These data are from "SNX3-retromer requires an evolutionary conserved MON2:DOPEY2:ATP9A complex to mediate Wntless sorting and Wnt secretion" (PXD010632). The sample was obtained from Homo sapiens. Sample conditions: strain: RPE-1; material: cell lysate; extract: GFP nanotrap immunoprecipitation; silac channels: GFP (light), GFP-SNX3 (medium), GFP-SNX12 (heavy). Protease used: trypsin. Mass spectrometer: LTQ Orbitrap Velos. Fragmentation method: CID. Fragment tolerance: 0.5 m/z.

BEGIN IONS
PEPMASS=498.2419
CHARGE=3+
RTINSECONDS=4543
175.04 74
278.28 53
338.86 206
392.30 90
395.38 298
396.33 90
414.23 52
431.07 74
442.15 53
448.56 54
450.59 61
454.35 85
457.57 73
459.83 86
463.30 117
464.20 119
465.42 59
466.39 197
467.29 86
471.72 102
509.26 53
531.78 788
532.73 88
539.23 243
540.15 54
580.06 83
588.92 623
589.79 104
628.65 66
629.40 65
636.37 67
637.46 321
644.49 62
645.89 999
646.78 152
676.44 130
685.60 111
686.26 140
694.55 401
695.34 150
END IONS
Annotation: 278.28 y2, 392.30 y3, 539.23 y4, 676.44 y5, 338.86 y5^2, 395.38 y6^2, 531.78 y8^2, 588.92 y9^2, 645.89 y10^2, 414.23 b4-NH3, 686.26 b6-H2O, 175.04 a2, 540.15 y4 M+1
Best candidate: DSNNLC[Carbamidomethyl]LHFNPR[Label:13C(6)] [secure]
PTMs: carbamidomethylation on C6 and a heavy SILAC label on R12; Monoisotopic mass: 1491.6984 Da; Precursor mass error: +3.6 ppm; Source protein: Galectin-1 (LGALS1, P09382); Protein positions: 38-49; Observed mass: 1491.704 Da; Order taken from the database: D1-S2, L5-C6, P11-R12